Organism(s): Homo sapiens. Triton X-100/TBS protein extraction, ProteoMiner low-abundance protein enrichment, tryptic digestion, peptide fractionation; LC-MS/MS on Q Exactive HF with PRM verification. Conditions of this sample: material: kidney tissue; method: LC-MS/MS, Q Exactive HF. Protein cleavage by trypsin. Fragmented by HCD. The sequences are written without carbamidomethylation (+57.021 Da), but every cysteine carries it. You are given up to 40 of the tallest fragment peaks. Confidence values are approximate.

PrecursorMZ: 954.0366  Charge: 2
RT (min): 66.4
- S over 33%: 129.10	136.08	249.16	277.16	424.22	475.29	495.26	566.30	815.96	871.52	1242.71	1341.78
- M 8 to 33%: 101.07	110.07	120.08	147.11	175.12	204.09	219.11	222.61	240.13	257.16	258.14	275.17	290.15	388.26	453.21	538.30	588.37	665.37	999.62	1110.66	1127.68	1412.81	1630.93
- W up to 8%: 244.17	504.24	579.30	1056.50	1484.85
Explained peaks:
147.11,y1 +K
275.17,y2 +Q
388.26,y3 +L
475.29,y4 +S
588.37,y5 +I
871.52,y8 +PSV
999.62,y9 +K
1127.68,y10 +Q
1242.71,y11 +D
1341.78,y12 +V
1412.81,y13 +A
1630.93,y15 +FA
815.96,y15^2
277.16,b2 +YI
424.22,b3 +F
495.26,b4 +A
566.30,b5 +A
665.37,b6 +V
129.10,y1-18
257.16,y2-18
258.14,y2-17
1110.66,y10-17
249.16,a2
538.30,a5
219.11,int(FA)
290.15,int(FAA)
101.07,Imm-Q
120.08,Imm-F
136.08,Imm-Y
Interpretation: YIFAAVDQKPSVISLQK
Posterior probability: 0.99
Competing matches: none in contention
Chemical formula: C89H143N21O25; Error: +1.2 ppm; Explained intensity: 87%; Bonds covered: 13 of 16; Source protein: Rho guanine nucleotide exchange factor 28 (ARHGEF28, Q8N1W1); Neutral mass: 1906.059 Da